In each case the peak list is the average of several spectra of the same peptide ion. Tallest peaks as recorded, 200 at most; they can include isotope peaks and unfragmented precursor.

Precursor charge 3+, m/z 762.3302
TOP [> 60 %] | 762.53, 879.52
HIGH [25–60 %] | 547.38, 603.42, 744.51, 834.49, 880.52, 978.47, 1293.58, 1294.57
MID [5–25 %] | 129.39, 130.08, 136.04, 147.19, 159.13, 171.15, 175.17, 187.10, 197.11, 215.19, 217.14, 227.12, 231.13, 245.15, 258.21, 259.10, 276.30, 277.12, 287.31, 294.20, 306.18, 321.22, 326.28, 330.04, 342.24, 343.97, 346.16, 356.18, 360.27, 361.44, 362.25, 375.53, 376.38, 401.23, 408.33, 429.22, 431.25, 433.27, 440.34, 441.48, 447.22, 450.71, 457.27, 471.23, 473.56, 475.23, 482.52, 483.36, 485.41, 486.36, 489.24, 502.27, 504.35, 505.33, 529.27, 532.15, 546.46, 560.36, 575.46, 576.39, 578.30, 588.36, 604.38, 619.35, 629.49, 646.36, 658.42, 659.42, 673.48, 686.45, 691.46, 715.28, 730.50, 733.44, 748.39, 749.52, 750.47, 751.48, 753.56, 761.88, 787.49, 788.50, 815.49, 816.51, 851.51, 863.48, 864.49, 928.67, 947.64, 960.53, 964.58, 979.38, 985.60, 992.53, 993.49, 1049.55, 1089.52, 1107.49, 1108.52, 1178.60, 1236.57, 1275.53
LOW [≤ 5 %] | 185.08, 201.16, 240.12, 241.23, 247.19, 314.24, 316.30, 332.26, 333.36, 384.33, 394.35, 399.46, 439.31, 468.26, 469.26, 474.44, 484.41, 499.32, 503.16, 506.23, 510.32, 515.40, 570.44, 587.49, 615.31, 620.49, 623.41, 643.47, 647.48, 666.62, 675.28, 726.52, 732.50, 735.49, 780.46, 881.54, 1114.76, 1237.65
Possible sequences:
- FREAVM[Oxidation]EIGEEDDEDEVEK, probability 99%
Formula: C94H145N23O41S; Monoisotopic mass: 2283.9689 Da; Intensity explained: 37%; Cleavages seen: 12 of 18; Residues the ladder does not order: F1-E3, A4-V5, D15-E18
Labelled peaks: [(147.19, "y1"), (258.21, "y2-18"), (276.30, "y2 or a2"), (433.27, "b3"), (440.34, "b7^2"), (504.35, "y4 or b4"), (575.46, "a5"), (603.42, "b5"), (604.38, "b5 M+1"), (619.35, "y5"), (620.49, "y5 M+1"), (733.44, "b6-17"), (748.39, "y6"), (749.52, "y6 M+1"), (750.47, "b6"), (751.48, "b6 M+1"), (851.51, "a7"), (863.48, "y7"), (864.49, "y7 M+1"), (879.52, "b7"), (880.52, "b7 M+1"), (964.58, "a8"), (978.47, "y8"), (979.38, "y8 M+1"), (992.53, "b8"), (993.49, "b8 M+1"), (1049.55, "b9"), (1107.49, "y9"), (1108.52, "y9 M+1"), (1178.60, "b10"), (1236.57, "y10"), (1237.65, "y10 M+1"), (1293.58, "y11"), (1294.57, "y11 M+1")]

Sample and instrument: Sampled organism(s): Zea mays. Fragmentation method: HCD. Fragment masses are of low resolution, good to about 0.5 m/z.